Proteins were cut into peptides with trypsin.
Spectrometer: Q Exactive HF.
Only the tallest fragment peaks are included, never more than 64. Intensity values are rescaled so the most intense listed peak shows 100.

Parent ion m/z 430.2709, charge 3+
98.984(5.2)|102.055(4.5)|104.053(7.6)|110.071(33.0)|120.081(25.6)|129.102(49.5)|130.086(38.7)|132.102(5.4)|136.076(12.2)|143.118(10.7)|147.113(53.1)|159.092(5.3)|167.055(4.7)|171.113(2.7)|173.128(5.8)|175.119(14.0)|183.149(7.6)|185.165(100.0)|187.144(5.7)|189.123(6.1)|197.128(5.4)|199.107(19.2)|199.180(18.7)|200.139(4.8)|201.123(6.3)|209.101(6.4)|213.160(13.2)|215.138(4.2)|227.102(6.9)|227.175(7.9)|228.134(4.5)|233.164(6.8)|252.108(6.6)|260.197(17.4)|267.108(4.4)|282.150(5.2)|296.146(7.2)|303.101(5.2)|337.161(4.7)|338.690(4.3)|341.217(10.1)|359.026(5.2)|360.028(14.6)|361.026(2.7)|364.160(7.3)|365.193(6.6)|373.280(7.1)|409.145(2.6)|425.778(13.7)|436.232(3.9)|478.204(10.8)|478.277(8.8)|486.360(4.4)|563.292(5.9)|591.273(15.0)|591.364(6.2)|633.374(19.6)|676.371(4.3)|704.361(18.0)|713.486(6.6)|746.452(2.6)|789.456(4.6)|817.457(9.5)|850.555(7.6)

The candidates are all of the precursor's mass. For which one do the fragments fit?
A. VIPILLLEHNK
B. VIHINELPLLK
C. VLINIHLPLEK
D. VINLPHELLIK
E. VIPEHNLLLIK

Answer E: VIPEHNLLLIK. b and y ions with a match: 2 for A, 5 for B, 2 for C, 6 for D and 9 for E.

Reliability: near certain
Ions assigned: imm. E (102.055); imm. H (110.071); y1-18 (129.102); y1-17 (130.086); y1 (147.113); a2 (185.165); y3^2 (187.144); b2 (213.160); y2 (260.197); int. NLL (341.217); int. PEH (364.160); int. HNL (365.193); y3 (373.280); y7^2 (425.778); int. PEHN (478.204); int. HNLL (478.277); y4 (486.360); y6 (713.486); y7 (850.555)